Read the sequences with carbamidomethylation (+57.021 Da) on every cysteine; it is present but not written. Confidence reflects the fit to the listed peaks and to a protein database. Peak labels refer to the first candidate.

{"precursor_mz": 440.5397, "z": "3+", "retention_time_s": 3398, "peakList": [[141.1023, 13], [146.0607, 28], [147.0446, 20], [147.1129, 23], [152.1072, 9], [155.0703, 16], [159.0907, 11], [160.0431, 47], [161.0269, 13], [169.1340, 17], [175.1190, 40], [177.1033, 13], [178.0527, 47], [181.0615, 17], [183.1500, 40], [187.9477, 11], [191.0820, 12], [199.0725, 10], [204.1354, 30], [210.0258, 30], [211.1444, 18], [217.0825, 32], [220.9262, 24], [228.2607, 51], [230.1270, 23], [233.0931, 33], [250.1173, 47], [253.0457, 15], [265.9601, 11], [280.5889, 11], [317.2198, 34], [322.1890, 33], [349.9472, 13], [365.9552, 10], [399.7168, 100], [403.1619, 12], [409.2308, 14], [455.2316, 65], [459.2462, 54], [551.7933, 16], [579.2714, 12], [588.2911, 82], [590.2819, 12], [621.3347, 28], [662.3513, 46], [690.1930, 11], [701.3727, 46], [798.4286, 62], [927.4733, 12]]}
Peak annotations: y1 = 175.1190 | y2 = 322.1890 | y3 = 459.2462 | y3 2+ = 230.1270 | y4 = 588.2911 | y5 = 701.3727 | y6 = 798.4286 | y6 2+ = 399.7168 | y7 = 927.4733 | y7-H2O 2+ = 455.2316 | a2 = 250.1173 | internal-PL-CO = 183.1500 | internal-PL = 211.1444
Suggested sequence: NYDEPLEHFR
Confidence: 99%
Modified residues: none; Elemental formula: C59H82N16O19; Monoisotopic mass: 1318.5942 Da; Precursor error: +2.3 ppm; Intensity explained: 45%; Observed mass: 1318.597 Da

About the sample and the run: The sample derives from Temnothorax nylanderi. Protease: trypsin. Which instrument and fragmentation? Q Exactive HF and HCD.